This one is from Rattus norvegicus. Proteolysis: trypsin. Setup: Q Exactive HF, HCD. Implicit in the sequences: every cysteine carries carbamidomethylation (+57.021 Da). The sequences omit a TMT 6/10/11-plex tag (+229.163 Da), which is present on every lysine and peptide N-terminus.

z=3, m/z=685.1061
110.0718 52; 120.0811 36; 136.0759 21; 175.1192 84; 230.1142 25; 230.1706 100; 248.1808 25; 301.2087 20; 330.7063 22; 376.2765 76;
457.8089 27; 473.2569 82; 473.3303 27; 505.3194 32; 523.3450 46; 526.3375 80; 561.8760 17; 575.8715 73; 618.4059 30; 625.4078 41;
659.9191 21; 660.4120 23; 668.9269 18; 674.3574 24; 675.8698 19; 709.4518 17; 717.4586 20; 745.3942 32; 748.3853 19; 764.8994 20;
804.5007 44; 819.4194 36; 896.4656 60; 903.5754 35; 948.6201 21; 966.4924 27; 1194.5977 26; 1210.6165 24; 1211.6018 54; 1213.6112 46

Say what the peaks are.
y1	376.2765
y2	505.3194
y3	618.4059
y5	804.5007
y6	903.5754
b4^2	457.8089
b5^2	526.3375
b6^2	575.8715
b7^2	625.4078
b8^2	668.9269
b8-H2O^2	659.9191
b8-NH3^2	660.4120
b9-H2O^2	709.4518
imm(H)	110.0718
whole tag	230.1706

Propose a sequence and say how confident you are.
VKVEHVVSVLEK
Probability correct: 0.99
Probable second peptide in the scan: AGDFGAAFVER, 2+, precursor 684.86. Ions: y1 175.1192, b3 473.2569, b6 748.3853, b7 819.4194, y8 896.4656, b8 966.4924, b10 1194.5977